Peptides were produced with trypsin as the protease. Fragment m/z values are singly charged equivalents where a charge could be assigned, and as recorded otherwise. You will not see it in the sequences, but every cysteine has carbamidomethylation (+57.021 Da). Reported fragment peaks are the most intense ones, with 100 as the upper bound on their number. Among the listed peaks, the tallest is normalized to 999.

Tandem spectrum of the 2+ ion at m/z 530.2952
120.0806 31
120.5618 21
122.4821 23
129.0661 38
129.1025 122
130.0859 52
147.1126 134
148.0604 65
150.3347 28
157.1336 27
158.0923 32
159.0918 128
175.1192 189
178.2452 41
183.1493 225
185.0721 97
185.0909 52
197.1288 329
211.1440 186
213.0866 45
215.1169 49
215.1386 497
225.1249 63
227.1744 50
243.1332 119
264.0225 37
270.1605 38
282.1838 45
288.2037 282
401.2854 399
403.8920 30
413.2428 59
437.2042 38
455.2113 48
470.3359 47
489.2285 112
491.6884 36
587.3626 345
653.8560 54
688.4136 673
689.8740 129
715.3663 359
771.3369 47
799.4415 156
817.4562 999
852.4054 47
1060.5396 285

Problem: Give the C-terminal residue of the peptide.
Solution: It is arginine (R).

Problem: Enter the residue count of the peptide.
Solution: The peptide has 8 residues.

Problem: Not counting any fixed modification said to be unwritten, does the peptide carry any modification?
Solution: The answer is no.

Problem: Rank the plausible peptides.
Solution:
1. EIETWILR (prob. 99%)

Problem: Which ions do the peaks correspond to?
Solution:
158.09  y1-17
159.09  W immonium
175.12  y1
215.14  a2
225.12  b2-18
227.17  int IL
243.13  b2
288.20  y2
401.29  y3
455.21  b4-18
587.36  y4
688.41  y5
799.44  y6-18
817.46  y6

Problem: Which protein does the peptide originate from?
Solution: MAP kinase-activating death domain protein (SFRICE_004745, A0A2H1W5B8, Spodoptera frugiperda), residues 269 to 276; it is shared, with other genes numbering 2.

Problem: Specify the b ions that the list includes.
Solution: b2.

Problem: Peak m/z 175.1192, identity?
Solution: m/z 175.1192 = y1; the last residue (R), charge 1+.

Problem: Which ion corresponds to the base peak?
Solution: It is y6 at m/z 817.4562: the last 6 residues (ETWILR), charge 1+.